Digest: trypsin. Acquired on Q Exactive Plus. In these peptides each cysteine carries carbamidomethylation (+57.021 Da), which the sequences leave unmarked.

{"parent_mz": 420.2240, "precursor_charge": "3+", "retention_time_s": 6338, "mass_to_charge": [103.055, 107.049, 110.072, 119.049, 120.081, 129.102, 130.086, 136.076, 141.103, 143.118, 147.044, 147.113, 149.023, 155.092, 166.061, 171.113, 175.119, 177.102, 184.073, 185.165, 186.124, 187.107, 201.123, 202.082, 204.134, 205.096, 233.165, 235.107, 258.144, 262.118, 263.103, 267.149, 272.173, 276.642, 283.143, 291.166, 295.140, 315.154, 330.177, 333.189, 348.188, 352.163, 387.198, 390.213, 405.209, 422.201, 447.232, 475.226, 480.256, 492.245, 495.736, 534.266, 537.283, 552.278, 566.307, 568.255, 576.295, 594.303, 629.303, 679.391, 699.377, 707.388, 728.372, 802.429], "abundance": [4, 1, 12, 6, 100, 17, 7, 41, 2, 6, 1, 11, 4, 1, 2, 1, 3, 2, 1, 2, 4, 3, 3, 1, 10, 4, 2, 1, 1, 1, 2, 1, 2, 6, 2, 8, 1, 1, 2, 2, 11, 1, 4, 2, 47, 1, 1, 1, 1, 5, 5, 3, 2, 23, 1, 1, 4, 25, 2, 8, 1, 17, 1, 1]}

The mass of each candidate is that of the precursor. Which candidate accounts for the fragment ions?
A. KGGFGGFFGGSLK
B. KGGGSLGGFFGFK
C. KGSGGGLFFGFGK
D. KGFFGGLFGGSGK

D
Series b and y, matched ions: 5 for A, 5 for B, 6 for C and 13 for D.

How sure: 99%
Identified fragments: {"y1": 147.113, "y2": 204.134, "y3": 291.166, "y4": 348.188, "y5": 405.209, "y6": 552.278, "y6²⁺": 276.642, "b2": 186.124, "b3": 333.189, "b4": 480.256, "b5": 537.283, "b6": 594.303, "b7": 707.388, "y1-H2O": 129.102, "y1-NH3": 130.086, "y2-NH3": 187.107, "y4-H2O": 330.177, "y5-H2O": 387.198, "y6-H2O": 534.266, "b6-H2O": 576.295, "b9-H2O²⁺": 447.232, "a6": 566.307, "a7": 679.391, "int(GL-CO)": 143.118, "int(GL)": 171.113, "int(GF-CO)": 177.102, "int(GGS-H2O)": 184.073, "int(GGS)": 202.082, "int(GF)": 205.096, "int(FGG)": 262.118, "int(GFF)": 352.163, "imm. F": 120.081}